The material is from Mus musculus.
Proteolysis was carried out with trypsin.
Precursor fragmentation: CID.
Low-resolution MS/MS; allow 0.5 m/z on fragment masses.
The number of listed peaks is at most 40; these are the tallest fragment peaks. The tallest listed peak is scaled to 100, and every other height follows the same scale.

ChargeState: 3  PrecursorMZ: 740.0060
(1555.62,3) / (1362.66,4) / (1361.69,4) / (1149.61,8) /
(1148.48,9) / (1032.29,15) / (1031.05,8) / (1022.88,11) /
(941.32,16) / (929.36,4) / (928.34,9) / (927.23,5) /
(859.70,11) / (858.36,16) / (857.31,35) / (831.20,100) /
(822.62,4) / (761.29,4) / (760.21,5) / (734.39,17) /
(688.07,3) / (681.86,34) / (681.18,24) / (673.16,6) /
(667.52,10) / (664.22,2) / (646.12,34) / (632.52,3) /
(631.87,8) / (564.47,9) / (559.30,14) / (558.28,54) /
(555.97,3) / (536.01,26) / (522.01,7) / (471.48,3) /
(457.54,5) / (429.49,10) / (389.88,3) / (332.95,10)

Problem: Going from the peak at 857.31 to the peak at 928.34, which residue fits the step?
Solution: The spacing of 71.03 matches alanine (A), whose residue mass is 71.04.

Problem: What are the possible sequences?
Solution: (+229.16)-YRDNYEGYAPSDGYYR, 99%

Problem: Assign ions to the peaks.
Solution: 558.28 = y4, 673.16 = y5 +D, 760.21 = y6 +S, 857.31 = y7 +P, 429.49 = y7++, 928.34 = y8 +A, 1148.48 = y10 +GY, 664.22 = b3 +(+229.16)-YRD, 332.95 = b3++, 389.88 = b4++ +N, 941.32 = b5 +Y, 471.48 = b5++, 536.01 = b6++ +E, 564.47 = b7++ +G, 646.12 = b8++ +Y, 1361.69 = b9 +A, 681.18 = b9++, 831.20 = b12++ +PSD, 859.70 = b13++ +G, 1022.88 = b15++ +YY, 559.30 = y4 iso1, 858.36 = y7 iso1, 929.36 = y8 iso1, 1149.61 = y10 iso1

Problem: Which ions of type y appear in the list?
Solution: y4, y5, y6, y7, y8 and y10.